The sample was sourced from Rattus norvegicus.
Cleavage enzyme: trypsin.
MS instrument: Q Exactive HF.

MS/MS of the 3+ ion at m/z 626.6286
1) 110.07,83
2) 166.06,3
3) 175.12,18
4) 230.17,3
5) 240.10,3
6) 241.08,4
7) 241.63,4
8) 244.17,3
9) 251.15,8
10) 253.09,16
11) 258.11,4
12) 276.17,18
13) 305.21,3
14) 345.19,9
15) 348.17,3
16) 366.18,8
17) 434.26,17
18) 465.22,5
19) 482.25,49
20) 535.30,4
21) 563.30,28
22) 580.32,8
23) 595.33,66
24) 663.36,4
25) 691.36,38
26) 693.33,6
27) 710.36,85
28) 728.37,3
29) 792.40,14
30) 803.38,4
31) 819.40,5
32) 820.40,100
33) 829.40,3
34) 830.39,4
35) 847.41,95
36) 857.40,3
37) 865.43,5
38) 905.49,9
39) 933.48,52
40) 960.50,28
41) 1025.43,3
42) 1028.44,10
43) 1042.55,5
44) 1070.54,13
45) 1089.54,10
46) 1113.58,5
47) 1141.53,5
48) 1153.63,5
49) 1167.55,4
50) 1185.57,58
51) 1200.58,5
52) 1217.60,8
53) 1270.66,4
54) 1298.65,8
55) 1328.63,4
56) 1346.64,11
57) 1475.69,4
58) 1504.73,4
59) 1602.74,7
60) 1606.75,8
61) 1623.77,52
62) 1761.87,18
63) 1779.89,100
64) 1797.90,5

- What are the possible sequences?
  [TMTpro]-EEQELHDIHS[Phospho]TR - firm, 99%

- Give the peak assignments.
  175.12 = y1; 276.17 = y2; 434.26 = b1; 563.30 = b2; 691.36 = b3; 820.40 = b4; 933.48 = b5; 1070.54 = b6; 1185.57 = b7; 1298.65 = b8; 345.19 = y3-H3PO4; 482.25 = y4-H3PO4; 241.63 = y4-H3PO4++; 595.33 = y5-H3PO4; 710.36 = y6-H3PO4; 847.41 = y7-H3PO4; 960.50 = y8-H3PO4; 1089.54 = y9-H3PO4; 1217.60 = y10-H3PO4; 1346.64 = y11-H3PO4; 803.38 = b4-NH3; 1167.55 = b7-H2O; 1504.73 = b10-H3PO4; 535.30 = a2; 663.36 = a3; 792.40 = a4; 905.49 = a5; 1042.55 = a6; 1270.66 = a8; 240.10 = internal-EQ-H2O; 251.15 = internal-LH; 253.09 = internal-HD; 258.11 = internal-EQ; 366.18 = internal-LHD; 110.07 = imm H; 305.21 = whole tag

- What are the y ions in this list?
  y1 and y2.

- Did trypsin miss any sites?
  Missed cleavages: none.

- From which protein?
  Neuronal membrane glycoprotein M6-a (Gpm6a, Q812E9), residues 258 to 269.